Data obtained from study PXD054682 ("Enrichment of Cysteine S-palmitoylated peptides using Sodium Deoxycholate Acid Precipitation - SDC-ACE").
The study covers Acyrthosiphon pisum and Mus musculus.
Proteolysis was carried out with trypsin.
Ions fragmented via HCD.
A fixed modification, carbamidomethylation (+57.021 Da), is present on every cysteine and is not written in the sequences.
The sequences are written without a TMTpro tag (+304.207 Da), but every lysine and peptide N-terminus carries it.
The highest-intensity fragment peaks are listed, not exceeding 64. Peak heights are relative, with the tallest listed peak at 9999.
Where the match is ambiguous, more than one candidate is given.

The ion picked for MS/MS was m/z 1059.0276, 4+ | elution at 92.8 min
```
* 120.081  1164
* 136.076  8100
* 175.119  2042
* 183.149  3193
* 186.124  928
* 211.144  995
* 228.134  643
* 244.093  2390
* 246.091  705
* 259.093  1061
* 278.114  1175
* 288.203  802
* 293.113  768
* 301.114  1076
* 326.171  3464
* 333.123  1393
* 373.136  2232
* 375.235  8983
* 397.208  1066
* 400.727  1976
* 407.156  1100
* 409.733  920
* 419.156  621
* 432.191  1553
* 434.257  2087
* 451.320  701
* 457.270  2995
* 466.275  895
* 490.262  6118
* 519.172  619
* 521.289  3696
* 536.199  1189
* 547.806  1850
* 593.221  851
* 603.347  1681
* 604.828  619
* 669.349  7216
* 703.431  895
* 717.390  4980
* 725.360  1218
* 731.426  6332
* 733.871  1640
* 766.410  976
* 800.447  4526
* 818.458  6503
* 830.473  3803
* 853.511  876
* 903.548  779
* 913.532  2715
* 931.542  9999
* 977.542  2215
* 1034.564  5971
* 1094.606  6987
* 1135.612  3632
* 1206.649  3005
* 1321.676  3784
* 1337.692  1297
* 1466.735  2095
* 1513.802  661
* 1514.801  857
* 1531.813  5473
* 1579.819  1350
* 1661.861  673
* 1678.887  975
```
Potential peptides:
#1 ESPLSLYNEELVSMNVQGDYEPIDATGFININ[Deamidated]SLR 99%
Modifications: deamidation on N32
Monoisotopic mass: 4232.0796 Da
Precursor mass error: +0.4 ppm
Intensity explained: 85%
From protein: Argininosuccinate synthase (Ass1, P16460)
Species: Mus musculus
Precursor neutral mass: 4232.081 Da
Residues whose order the peaks leave open: P3-L4, N8-E9, S13-E21, P22-I23
Explained peaks:
120.08	imm. F
136.08	imm. Y
175.12	y1
183.15	int. PL-28
211.14	int. PL
228.13	int. VQ
244.09	int. NE
246.09	int. MN
259.09	int. EE
278.11	int. YN
288.20	y2
293.11	int. YE
301.11	int. QGD
326.17	int. PID
333.12	int. SMN
373.14	int. NEE
375.24	y3
397.21	int. PIDA
407.16	int. YNE
432.19	int. VSMN
434.26	b1
490.26	y4
521.29	b2
536.20	int. YNEE
603.35	y5
703.43	a4
717.39	y6
731.43	b4
766.41	y14(2+)
800.45	b5-18
818.46	b5
830.47	y7
903.55	a6
913.53	b6-18
931.54	b6
977.54	y8
1034.56	y9
1094.61	b7
1135.61	y10
1206.65	y11
1321.68	y12
1337.69	b9
1466.74	b10
1513.80	y14-18
1514.80	y14-18+i
1531.81	y14
1579.82	b11
1661.86	b12-17
1678.89	b12